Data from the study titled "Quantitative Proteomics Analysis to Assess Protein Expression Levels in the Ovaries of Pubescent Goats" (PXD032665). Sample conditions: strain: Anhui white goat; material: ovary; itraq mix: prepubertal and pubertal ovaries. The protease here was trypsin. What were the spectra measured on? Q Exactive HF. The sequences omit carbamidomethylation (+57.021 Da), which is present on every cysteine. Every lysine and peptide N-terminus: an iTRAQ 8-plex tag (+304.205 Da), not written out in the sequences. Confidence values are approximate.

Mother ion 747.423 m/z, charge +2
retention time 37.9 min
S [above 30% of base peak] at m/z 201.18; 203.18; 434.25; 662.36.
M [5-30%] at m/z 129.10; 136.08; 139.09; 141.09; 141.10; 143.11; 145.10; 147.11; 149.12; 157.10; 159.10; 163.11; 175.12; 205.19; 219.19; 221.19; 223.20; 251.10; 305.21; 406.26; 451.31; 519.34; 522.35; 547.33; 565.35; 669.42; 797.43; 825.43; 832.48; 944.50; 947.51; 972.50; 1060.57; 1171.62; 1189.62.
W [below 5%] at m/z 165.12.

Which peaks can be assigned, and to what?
{"Y immonium": 136.08, "whole tag": 305.21, "a1": 406.26, "b1": 434.25, "y1": 451.31, "a2": 519.34, "y2": 522.35, "b2": 547.33, "b3": 662.36, "y3": 669.42, "a4": 797.43, "b4": 825.43, "y4": 832.48, "a5": 944.50, "y5": 947.51, "b5": 972.50}

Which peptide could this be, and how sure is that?
ELDYFAK [99%]

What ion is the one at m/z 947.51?
Peak m/z 947.51 -> y5: the last 5 residues (DYFAK), charge 1+.